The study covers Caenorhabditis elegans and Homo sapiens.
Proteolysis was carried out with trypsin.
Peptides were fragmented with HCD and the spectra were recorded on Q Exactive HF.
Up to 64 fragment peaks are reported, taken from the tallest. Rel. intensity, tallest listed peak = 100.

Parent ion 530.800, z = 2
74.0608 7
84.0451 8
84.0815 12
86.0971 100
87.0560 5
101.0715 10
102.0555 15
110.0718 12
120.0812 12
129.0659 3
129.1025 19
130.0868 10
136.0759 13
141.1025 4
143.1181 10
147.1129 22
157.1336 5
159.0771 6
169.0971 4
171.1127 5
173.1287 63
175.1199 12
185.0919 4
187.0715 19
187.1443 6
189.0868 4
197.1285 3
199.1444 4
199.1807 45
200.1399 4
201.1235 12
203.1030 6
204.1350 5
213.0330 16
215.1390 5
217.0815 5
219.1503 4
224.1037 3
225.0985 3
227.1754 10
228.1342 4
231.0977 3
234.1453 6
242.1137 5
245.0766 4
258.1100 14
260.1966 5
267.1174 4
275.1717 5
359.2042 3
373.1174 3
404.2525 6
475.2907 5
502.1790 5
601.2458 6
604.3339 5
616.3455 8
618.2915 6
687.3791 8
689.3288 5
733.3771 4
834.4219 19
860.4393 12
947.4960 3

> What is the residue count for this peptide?
Number of residues: 10.

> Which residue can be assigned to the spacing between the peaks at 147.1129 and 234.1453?
Peak-to-peak difference 87.0324; matches serine (S), residue mass 87.0320.

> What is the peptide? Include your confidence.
{"IITEEAGLSK": "firm"}

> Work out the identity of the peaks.
imm(T): 74.0608
imm(E-H2O): 84.0451
imm(K-NH3): 84.0815
imm(L/I): 86.0971
imm(E): 102.0555
y1-H2O: 129.1025
y1-NH3: 130.0868
y1: 147.1129
a2: 199.1807
b2: 227.1754
y2: 234.1453
int(EAG): 258.1100
y4: 404.2525
y5: 475.2907
y6: 604.3339
y7: 733.3771
y8: 834.4219
y9: 947.4960